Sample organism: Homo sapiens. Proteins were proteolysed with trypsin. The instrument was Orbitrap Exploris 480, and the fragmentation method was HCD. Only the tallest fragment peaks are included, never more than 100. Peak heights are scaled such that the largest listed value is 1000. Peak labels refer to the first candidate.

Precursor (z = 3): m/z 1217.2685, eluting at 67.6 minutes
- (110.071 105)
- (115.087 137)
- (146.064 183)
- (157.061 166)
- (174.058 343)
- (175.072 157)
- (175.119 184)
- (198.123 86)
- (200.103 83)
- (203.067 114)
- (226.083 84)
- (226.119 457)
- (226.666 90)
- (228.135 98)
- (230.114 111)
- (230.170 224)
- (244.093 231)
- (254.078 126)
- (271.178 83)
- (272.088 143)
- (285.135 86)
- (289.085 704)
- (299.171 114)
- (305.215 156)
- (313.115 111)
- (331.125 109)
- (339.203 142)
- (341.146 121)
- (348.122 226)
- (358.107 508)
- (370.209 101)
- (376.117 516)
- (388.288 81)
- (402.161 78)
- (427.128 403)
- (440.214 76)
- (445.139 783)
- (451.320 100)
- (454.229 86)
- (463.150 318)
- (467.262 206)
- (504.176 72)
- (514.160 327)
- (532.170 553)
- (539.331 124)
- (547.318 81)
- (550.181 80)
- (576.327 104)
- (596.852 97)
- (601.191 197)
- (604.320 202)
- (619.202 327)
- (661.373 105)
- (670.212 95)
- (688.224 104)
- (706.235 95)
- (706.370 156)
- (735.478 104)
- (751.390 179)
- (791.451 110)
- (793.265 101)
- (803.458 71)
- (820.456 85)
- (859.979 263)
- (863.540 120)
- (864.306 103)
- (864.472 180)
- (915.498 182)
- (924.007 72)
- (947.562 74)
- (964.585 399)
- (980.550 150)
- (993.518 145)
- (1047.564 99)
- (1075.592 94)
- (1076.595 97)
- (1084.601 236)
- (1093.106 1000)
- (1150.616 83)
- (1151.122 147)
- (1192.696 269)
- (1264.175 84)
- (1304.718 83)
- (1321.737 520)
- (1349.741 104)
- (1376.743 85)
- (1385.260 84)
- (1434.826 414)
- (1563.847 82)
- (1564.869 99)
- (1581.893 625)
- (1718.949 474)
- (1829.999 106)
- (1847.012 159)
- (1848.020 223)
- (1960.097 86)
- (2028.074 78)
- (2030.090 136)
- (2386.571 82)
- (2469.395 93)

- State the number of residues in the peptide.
  31 amino acid residues.

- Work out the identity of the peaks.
  175.119: y1 +R
735.478: y3 +K(tmtpro)Q
863.540: y4 +Q
964.585: y5 +T
547.318: y6++ +E
1192.696: y7 +V
596.852: y7++
1321.737: y8 +E
661.373: y8++
1434.826: y9 +I
1581.893: y10 +F
791.451: y10++
1718.949: y11 +H
859.979: y11++
1847.012: y12 +Q
924.007: y12++
1960.097: y13 +L
980.550: y13++
1093.106: y15++ +PQ
1150.616: y16++ +D
1264.175: y19++ +GAV
174.058: b1 +(ac)-M
289.085: b2 +D
376.117: b3 +S
463.150: b4 +S
550.181: b5 +S
947.562: y5-NH3
1076.595: y6-NH3
1304.718: y8-NH3
1564.869: y10-NH3
915.498: y12-NH3++
1084.601: y15-NH3++
358.107: b3-H2O
445.139: b4-H2O
532.170: b5-H2O
619.202: b6-H2O
706.235: b7-H2O
793.265: b8-H2O
864.306: b9-H2O
146.064: a1
348.122: a3
157.061: int. SS-H2O
175.072: int. SS
198.123: int. PQ-CO
200.103: int. AAG
203.067: int. DS
226.119: int. PQ
228.135: int. GLG
230.114: int. TQ
285.135: int. HF
299.171: int. AGLG
339.203: int. PQL
341.146: int. DPQ
370.209: int. QLQ
440.214: int. VDPQ
454.229: int. DPQL
467.262: int. PQLQ
604.320: int. PQLQH
751.390: int. PQLQHF
110.071: imm(H)
305.215: intact tag
1151.122: y16++ isotope
1848.020: y12 isotope

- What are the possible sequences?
  (ac)-MDSSSSSSAAGLGAVDPQLQHFIEVETQK(tmtpro)QR
Match confidence: very high

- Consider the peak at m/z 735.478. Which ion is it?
  Peak m/z 735.478 -> y3: the last 3 residues (KQR), charge 1+.

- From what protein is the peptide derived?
  Mitochondrial import inner membrane translocase subunit Tim8 A (TIMM8A, O60220), residues 1 to 31.

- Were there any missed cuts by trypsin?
  n = 1; after K29.

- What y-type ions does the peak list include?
  y1, y3, y4, y5, y6, y7, y8, y9, y10, y11, y12, y13, y15, y16 and y19.